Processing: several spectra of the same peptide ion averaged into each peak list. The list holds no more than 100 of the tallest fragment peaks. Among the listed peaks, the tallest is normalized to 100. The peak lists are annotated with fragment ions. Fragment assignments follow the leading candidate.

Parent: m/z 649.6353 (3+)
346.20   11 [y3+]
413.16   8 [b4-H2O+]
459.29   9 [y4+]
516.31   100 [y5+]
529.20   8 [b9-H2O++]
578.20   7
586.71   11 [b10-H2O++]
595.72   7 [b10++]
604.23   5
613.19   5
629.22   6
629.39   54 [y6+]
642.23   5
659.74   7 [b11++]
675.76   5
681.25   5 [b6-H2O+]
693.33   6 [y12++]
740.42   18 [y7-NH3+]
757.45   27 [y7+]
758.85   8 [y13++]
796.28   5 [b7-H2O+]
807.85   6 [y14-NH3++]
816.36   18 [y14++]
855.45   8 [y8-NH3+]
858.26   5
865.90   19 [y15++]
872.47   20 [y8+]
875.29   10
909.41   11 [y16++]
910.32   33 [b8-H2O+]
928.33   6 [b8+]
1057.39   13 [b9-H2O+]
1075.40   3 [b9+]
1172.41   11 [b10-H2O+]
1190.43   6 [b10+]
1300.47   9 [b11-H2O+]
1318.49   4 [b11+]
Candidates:
- ESVDMHDNFDQIGLAQK, probability 99%
Chemical formula: C82H127N23O30S; Calculated monoisotopic mass: 1945.8840 Da; Explained intensity: 90%; Bonds covered: 12 of 16

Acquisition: The sample comes from Zea mays. Fragmentation used: CID.